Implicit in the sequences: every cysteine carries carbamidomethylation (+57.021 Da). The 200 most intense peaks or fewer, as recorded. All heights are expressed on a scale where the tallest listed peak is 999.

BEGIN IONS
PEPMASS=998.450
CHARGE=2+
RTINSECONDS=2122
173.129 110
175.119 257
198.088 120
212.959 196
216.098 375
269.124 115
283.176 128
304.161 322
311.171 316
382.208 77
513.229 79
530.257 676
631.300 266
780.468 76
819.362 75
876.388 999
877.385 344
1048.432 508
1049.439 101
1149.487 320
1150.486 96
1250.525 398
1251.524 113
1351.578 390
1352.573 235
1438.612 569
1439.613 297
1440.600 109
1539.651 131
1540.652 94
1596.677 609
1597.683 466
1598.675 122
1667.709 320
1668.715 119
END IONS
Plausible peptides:
1. GASLAGTSTTTGDGGMTPEER - tentative
2. GASIAGTSTTTGDGGMTPEER - tentative
These differ only by I and L, which have the same mass.
Precursor neutral mass: 1994.885 Da
Annotation, taking the likeliest candidate: [(175.119, "y1"), (198.088, "b3-H2O"), (216.098, "b3"), (304.161, "y2"), (311.171, "b4-H2O"), (382.208, "b5-H2O"), (513.229, "y4-NH3"), (530.257, "y4"), (631.300, "y5"), (819.362, "y7"), (876.388, "y8"), (877.385, "y8 isotope"), (1048.432, "y10"), (1049.439, "y10 isotope"), (1149.487, "y11"), (1150.486, "y11 isotope"), (1250.525, "y12"), (1251.524, "y12 isotope"), (1351.578, "y13"), (1352.573, "y13 isotope"), (1438.612, "y14"), (1439.613, "y14 isotope"), (1539.651, "y15"), (1540.652, "y15 isotope"), (1596.677, "y16"), (1597.683, "y16 isotope"), (1598.675, "y16 2nd isotope"), (1667.709, "y17"), (1668.715, "y17 isotope")]

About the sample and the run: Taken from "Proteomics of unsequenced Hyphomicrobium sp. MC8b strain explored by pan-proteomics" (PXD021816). Material from Hyphomicrobium sp. MC8b was analysed. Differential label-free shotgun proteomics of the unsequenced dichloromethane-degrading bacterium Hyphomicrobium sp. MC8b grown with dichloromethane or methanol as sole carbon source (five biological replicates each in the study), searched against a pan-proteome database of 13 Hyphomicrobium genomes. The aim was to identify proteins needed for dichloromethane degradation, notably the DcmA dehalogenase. Recorded for this sample: strain: MC8b; material: cells; medium: mineral minimal medium; time: exponential phase; genome: PRJEB40967. The proteins were cleaved with trypsin. These spectra were measured on Q Exactive HF.